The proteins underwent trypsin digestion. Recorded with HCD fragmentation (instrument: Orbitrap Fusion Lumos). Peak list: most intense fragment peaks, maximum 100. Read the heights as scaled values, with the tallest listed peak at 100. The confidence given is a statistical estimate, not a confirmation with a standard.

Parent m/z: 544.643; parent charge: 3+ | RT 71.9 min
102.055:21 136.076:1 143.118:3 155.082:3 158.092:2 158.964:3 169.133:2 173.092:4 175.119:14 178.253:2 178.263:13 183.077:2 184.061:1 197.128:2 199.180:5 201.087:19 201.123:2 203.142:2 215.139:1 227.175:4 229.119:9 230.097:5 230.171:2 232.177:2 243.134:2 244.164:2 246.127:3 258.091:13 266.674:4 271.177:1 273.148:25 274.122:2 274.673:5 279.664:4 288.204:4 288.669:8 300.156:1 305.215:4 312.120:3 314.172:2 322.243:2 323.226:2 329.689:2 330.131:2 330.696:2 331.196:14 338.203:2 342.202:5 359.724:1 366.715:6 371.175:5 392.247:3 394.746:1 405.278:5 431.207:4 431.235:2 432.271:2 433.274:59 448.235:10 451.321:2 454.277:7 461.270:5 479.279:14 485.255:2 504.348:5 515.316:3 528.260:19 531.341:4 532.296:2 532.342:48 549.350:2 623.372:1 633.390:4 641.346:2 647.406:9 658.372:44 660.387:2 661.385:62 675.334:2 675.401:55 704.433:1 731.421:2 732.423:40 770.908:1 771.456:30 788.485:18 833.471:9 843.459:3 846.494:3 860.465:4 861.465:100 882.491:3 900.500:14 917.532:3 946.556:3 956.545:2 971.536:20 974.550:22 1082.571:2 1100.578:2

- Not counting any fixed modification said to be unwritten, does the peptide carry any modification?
  Yes, the peptide carries a TMTpro tag on the N-terminus and carbamidomethylation on C9.

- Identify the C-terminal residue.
  R, arginine.

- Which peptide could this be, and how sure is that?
  (tmtpro)-QVEAELLPC(cam)LR
Chance of being right: 99%

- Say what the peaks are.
  861.465 (b5), 661.385 (b3), 433.274 (b1), 532.342 (b2), 658.372 (y5), 732.423 (b4), 771.456 (y6), 273.148 (y4 2+), 974.550 (b6), 102.055 (imm E), 971.536 (y8), 201.087 (int EA), 528.260 (y4-NH3), 900.500 (y7), 175.119 (y1), 258.091 (int PC(cam)), 448.235 (y3), 229.119 (int VE), 833.471 (a5), 230.097 (int PC(cam)-CO), 199.180 (int LL-CO), 371.175 (int LPC(cam)), 405.278 (a1), 504.348 (a2), 288.204 (y2), 633.390 (a3), 305.215 (whole tag), 431.207 (y3-NH3), 227.175 (int LL), 173.092 (int EA-CO), 843.459 (b5-H2O), 946.556 (a6), 515.316 (b2-NH3), 882.491 (y7-H2O), 312.120 (int EAE-H2O), 246.127 (int C(cam)L-CO), 330.131 (int EAE), 314.172 (int AEL), 158.092 (y1-NH3), 274.122 (int C(cam)L), 243.134 (int EL), 641.346 (y5-NH3), 1100.578 (y9), 956.545 (b6-H2O), 201.123 (int VE-CO), 329.689 (y5 2+), 183.077 (int EA-H2O), 1082.571 (y9-H2O), 300.156 (int VEA), 215.139 (int EL-CO), 271.177 (y2-NH3)

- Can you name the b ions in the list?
  b1, b2, b3, b4, b5 and b6.